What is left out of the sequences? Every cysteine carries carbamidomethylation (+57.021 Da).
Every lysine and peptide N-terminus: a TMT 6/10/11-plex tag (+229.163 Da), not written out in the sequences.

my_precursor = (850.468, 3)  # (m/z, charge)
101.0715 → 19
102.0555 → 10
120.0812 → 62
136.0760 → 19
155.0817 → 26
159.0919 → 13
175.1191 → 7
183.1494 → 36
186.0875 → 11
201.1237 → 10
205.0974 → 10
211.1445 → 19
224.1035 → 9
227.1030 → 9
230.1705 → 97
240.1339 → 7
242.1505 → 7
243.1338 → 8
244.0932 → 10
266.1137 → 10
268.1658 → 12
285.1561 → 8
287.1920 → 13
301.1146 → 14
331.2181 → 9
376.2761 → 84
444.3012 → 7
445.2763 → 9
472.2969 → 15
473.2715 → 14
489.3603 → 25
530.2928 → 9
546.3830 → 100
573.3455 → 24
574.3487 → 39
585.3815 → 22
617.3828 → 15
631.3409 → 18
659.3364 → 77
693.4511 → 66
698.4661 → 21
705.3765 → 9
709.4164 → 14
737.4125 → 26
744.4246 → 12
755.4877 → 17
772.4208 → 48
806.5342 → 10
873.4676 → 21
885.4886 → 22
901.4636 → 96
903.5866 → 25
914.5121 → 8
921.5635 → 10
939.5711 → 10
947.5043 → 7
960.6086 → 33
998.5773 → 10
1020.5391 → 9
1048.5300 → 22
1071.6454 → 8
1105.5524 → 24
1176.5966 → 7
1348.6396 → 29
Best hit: GWGELEFGAGDLQGPLFGLK
Confidence in the match: 99%
Formula: C114[13C]8H183N25[15N]2O32
Intensity explained: 76%
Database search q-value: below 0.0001
Protein match: DnaJ homolog subfamily C member 11 (Dnajc11, Q5U458)
Residues: 207-226
Organism: Mus musculus
Measured neutral mass: 2548.382 Da
Order taken from the database: G10-D11, L12-Q13
Annotation:
  376.2761 y_1 +K
  489.3603 y_2 +L
  546.3830 y_3 +G
  693.4511 y_4 +F
  806.5342 y_5 +L
  903.5866 y_6 +P
  960.6086 y_7 +G
  287.1920 b_1 +G
  473.2715 b_2 +W
  530.2928 b_3 +G
  659.3364 b_4 +E
  772.4208 b_5 +L
  901.4636 b_6 +E
  1048.5300 b_7 +F
  1105.5524 b_8 +G
  1176.5966 b_9 +A
  1348.6396 b_11 +GD
  472.2969 y_7-NH3(2+)
  1071.6454 y_8-NH3
  445.2763 a_2
  631.3409 a_4
  744.4246 a_5
  873.4676 a_6
  1020.5391 a_7
  155.0817 internal-GP
  183.1494 internal-PL-CO
  186.0875 internal-QG
  205.0974 internal-FG
  211.1445 internal-PL
  242.1505 internal-LQ
  243.1338 internal-EL
  244.0932 internal-AGD
  268.1658 internal-GPL
  301.1146 internal-GAGD
  101.0715 imm Q
  102.0555 imm E
  120.0812 imm F
  159.0919 imm W
  230.1705 cleaved tag

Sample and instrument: Taxon: Mus musculus. Sample details: material: skeletal muscle. Protease: trypsin. Spectrometer: Q Exactive HF.